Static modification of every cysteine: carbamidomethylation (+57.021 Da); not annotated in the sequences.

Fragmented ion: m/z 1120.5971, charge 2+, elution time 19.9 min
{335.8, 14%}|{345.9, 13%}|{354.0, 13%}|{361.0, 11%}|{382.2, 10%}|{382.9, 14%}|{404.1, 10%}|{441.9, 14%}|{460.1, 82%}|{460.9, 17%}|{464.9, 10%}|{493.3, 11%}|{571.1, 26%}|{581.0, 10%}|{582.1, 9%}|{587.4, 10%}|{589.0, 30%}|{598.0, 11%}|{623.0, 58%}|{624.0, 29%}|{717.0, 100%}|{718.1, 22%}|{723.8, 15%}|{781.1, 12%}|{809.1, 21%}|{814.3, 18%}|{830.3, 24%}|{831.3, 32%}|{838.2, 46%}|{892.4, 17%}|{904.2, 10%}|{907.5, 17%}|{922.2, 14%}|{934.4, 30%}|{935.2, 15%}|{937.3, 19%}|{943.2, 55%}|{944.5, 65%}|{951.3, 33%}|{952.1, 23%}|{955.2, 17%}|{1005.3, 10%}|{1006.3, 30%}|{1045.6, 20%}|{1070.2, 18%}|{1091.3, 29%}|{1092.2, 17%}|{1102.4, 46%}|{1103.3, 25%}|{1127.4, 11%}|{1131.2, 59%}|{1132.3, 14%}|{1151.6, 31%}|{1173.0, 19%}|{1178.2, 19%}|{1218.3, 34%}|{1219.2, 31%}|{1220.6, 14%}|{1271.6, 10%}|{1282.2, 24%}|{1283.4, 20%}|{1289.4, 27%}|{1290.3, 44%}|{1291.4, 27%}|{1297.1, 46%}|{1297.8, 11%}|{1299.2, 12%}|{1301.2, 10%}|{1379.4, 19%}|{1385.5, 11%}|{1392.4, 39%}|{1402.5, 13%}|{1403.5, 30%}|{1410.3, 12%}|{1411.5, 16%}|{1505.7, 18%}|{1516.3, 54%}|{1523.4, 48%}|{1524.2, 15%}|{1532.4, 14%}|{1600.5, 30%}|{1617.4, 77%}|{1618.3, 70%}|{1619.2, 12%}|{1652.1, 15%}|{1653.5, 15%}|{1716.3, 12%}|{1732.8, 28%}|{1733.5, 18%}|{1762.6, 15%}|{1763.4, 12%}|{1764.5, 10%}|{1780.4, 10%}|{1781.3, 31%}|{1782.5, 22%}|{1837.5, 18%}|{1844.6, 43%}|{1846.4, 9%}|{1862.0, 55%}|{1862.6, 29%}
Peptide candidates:
  IKHEDTNLASSTIIKEGIDR (confident)
Theoretical neutral mass: 2239.1808 Da; Error: -0.5 ppm; Share of listed intensity explained: 46%; Backbone bonds with an ion: 12 of 19; Protein: S-arrestin (Sag, P20443); Residues the ladder does not order: I1-D5, S11-T12, I18-R20
Fragment assignments: y_4 = 460.1, y_5 = 589.0, y_6 = 717.0, y_7 = 830.3, y_8 = 943.2, y_10 = 1131.2, y_11 = 1218.3, y_12 = 1289.4, y_13 = 1402.5, y_14 = 1516.3, y_15 = 1617.4, y_15²⁺ = 809.1, b_5 = 623.0, b_7 = 838.2, b_8 = 951.3, b_13 = 1410.3, b_14 = 1523.4, b_17 = 1837.5, y_4-H2O = 441.9, y_13-NH3 = 1385.5, y_15-NH3 = 1600.5, b_3-H2O = 361.0, b_9-NH3 = 1005.3, b_10-H2O = 1091.3, b_11-H2O = 1178.2, b_13-H2O = 1392.4, b_16-H2O = 1762.6, b_5 13C = 624.0, y_6 13C = 718.1, y_10 13C = 1132.3, y_11 13C = 1219.2, b_14 13C = 1524.2, y_15 13C = 1618.3

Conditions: Organism of origin: Mus musculus. The sample was digested using trypsin. What were the spectra measured on? LTQ Orbitrap Velos. Fragment tolerance: 0.5 m/z.